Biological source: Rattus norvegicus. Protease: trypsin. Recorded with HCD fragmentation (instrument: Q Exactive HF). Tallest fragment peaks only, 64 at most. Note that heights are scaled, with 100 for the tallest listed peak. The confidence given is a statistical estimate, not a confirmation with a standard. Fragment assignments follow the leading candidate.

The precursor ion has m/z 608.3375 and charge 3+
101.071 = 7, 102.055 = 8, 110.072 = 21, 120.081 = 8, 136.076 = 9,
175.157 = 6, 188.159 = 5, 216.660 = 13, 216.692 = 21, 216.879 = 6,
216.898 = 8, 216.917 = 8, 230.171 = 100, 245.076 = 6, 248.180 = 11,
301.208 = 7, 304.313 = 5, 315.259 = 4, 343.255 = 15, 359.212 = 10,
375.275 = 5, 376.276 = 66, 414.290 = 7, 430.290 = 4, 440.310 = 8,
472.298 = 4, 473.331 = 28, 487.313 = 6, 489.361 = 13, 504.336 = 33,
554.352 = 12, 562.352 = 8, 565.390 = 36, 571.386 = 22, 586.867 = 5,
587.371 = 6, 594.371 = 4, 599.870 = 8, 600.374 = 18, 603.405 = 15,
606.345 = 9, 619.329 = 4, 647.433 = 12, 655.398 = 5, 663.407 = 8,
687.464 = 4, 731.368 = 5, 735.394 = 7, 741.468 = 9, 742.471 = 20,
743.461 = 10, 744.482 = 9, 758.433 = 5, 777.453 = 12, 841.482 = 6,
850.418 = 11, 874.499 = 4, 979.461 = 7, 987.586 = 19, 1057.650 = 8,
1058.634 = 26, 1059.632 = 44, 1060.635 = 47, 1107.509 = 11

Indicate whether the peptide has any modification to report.
Yes, report a TMT 6/10/11-plex tag on the N-terminus and a TMT 6/10/11-plex tag on K11.

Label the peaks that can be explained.
mz,ion
376.276,y1
504.336,y2
603.405,y3
606.345,b3
735.394,b4
850.418,b5
979.461,b6
1107.509,b7
487.313,y2-NH3
101.071,imm(Q)
102.055,imm(E)
120.081,imm(F)
230.171,whole tag

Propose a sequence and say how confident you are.
1. (tmt)-FTQEDEQLVQK(tmt) | firm